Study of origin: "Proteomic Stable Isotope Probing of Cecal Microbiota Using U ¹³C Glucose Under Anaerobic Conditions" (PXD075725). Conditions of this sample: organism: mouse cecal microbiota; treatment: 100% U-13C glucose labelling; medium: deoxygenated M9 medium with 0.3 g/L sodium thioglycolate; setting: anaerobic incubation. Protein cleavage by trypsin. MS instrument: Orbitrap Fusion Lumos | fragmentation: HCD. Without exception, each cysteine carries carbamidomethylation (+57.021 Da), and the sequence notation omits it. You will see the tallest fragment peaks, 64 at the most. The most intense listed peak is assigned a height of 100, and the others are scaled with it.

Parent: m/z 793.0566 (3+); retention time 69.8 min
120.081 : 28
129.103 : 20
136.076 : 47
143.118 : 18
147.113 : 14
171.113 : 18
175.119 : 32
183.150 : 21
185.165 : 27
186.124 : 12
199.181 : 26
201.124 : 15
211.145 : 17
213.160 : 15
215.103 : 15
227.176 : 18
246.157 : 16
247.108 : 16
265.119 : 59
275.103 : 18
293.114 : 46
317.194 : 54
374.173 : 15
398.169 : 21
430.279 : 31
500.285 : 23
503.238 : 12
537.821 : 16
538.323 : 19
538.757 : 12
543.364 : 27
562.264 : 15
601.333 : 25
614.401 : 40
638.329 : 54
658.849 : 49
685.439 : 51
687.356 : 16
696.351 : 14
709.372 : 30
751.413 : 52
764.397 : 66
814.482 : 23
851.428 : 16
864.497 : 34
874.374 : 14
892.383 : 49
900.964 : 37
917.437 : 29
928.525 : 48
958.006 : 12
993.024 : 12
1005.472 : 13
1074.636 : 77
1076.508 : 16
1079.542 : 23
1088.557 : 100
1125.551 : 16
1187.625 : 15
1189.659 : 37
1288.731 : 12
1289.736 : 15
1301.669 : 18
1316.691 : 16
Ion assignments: 1088.557 = y10, 317.194 = y3, 685.439 = y7, 892.383 = b9, 928.525 = y9, 614.401 = y6, 175.119 = y1, 430.279 = y4, 120.081 = imm(F), 543.364 = y5, 814.482 = y8, 398.169 = b4-NH3, 1301.669 = y12, 1076.508 = b11, 246.157 = y2, 1187.625 = y11, 562.264 = b5, 874.374 = b9-H2O, 1005.472 = b10
Suggested sequence: QTQGFSGADIANVCNEAALIAAR (confident)
Chemical formula: C99H161N31O35S; Calculated mass: 2376.1492 Da; Share of listed intensity explained: 34%; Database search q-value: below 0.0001